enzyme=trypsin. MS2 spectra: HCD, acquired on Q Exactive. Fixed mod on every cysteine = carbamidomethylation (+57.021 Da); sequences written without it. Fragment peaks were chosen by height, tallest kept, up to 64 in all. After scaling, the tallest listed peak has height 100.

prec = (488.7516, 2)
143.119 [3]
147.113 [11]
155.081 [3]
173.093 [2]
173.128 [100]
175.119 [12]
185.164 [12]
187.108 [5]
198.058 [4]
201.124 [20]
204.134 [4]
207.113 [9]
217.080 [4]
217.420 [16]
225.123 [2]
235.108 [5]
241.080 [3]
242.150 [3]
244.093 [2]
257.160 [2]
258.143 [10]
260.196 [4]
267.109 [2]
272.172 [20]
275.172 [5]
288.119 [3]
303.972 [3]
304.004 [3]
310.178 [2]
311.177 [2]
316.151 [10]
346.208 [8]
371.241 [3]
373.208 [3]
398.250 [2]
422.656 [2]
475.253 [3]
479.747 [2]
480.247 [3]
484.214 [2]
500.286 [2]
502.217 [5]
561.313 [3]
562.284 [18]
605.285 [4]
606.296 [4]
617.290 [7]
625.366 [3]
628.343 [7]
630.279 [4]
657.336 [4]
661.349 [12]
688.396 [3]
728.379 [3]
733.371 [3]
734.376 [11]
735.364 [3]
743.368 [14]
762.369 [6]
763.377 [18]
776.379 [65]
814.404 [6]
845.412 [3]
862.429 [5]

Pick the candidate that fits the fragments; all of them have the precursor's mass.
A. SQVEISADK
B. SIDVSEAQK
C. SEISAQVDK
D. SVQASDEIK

Option B: SIDVSEAQK. Number of matched b and y ions: 1 for A, 9 for B, 2 for C and 3 for D.

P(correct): 99%
Fragment matches: y1 (147.11), y2 (275.17), y3 (346.21), y4 (475.25), y5 (562.28), y6 (661.35), y7 (776.38), b2 (201.12), b3 (316.15), y2-H2O (257.16), y2-NH3 (258.14), a2 (173.13), precursor-H2O^2 (479.75), VS internal (187.11), SE internal (217.08), SEA internal (288.12)